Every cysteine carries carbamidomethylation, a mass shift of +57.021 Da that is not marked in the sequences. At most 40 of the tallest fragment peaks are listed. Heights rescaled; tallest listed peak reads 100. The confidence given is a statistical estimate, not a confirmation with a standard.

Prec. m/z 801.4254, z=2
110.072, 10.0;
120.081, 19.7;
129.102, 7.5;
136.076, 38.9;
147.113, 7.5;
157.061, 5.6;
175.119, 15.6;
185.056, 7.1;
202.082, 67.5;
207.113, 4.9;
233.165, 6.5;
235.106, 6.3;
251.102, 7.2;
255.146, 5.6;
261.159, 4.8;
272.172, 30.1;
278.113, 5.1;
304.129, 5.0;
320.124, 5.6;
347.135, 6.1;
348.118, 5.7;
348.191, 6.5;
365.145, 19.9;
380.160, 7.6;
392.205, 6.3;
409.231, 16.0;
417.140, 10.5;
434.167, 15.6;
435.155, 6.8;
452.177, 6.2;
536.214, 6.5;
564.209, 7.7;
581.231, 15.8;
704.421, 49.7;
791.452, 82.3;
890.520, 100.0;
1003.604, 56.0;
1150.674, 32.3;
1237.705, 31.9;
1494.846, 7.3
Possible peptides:
1. SNYSFIVSPVVHPR [0.99]
Formula: C74H112N20O20
Explained intensity: 91%
Cleavages seen: 10 of 13
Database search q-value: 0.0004
Order taken from the database: S1-N2, P9-V11
Peak assignments: imm. H 110.07; imm. F 120.08; imm. Y 136.08; y1 175.12; b2-NH3 185.06; b2 202.08; int SF-CO 207.11; int FI-CO 233.17; int SF 235.11; int YS 251.10; y2-NH3 255.15; int FI 261.16; y2 272.17; int NY 278.11; b3-H2O 347.14; b3-NH3 348.12; int SFI 348.19; b3 365.15; y3-NH3 392.21; y3 409.23; b4-H2O 434.17; b4-NH3 435.16; b4 452.18; b5-H2O 581.23; y6 704.42; y7 791.45; y8 890.52; y9 1003.60; y10 1150.67; y11 1237.71

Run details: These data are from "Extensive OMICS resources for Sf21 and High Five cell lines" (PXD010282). Organisms in this study: Spodoptera frugiperda and Trichoplusia ni. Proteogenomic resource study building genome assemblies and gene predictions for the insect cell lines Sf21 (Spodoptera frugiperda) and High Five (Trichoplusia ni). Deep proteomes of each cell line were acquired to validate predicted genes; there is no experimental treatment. Sample details: strain: Sf21; material: cells; extract: tryptic peptides, high pH reversed-phase prefractionated; method: MaxQuant Andromeda peak list, HCD FTMS. Proteins were subjected to digestion with trypsin. The peak lists were processed by MaxQuant, which moves fragments of known charge to their 1+ m/z.